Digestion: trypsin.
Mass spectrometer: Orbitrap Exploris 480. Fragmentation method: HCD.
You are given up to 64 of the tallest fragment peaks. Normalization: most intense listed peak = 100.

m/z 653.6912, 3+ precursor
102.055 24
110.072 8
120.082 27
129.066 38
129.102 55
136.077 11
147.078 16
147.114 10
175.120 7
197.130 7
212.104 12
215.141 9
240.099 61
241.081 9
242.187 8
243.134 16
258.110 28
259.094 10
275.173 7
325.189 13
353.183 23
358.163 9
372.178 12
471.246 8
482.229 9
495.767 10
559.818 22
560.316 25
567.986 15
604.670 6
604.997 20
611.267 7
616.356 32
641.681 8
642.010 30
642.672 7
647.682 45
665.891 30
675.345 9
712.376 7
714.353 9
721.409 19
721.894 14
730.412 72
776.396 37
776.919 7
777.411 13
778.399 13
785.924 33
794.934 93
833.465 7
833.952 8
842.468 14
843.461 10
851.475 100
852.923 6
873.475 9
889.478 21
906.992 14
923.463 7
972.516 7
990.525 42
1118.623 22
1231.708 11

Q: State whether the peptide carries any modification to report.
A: No modification to report.

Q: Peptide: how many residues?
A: 16 residues.

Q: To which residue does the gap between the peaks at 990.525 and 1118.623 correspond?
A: Peak-to-peak difference 128.098; matches lysine (K), residue mass 128.095.

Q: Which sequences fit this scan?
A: EQLEEVLKTLTDREQK 90%

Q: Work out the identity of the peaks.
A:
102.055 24 a1
110.072 8 ?
120.082 27 ?
129.066 38 ?
129.102 55 y1-H2O
136.077 11 ?
147.078 16 ?
147.114 10 y1
175.120 7 ?
197.130 7 internal-TL-H2O
212.104 12 ?
215.141 9 internal-TL
240.099 61 b2-H2O
241.081 9 b2-NH3
242.187 8 internal-LK
243.134 16 internal-LE
258.110 28 b2
259.094 10 internal-EE
275.173 7 y2
325.189 13 ?
353.183 23 b3-H2O
358.163 9 internal-EEV
372.178 12 internal-LEE
471.246 8 internal-LEEV
482.229 9 b4-H2O
495.767 10 y8++
559.818 22 y9++
560.316 25 y4
567.986 15 y14+++
604.670 6 ?
604.997 20 ?
611.267 7 b5-H2O
616.356 32 y10++
641.681 8 ?
642.010 30 ?
642.672 7 ?
647.682 45 prec-H2O+++
665.891 30 y11++
675.345 9 y5
712.376 7 ?
714.353 9 ?
721.409 19 y12-H2O++
721.894 14 y12-NH3++
730.412 72 y12++
776.396 37 y6
776.919 7 ?
777.411 13 ?
778.399 13 ?
785.924 33 y13-H2O++
794.934 93 y13++
833.465 7 ?
833.952 8 ?
842.468 14 y14-H2O++
843.461 10 ?
851.475 100 y14++
852.923 6 ?
873.475 9 ?
889.478 21 y7
906.992 14 y15-NH3++
923.463 7 ?
972.516 7 y8-H2O
990.525 42 y8
1118.623 22 y9
1231.708 11 y10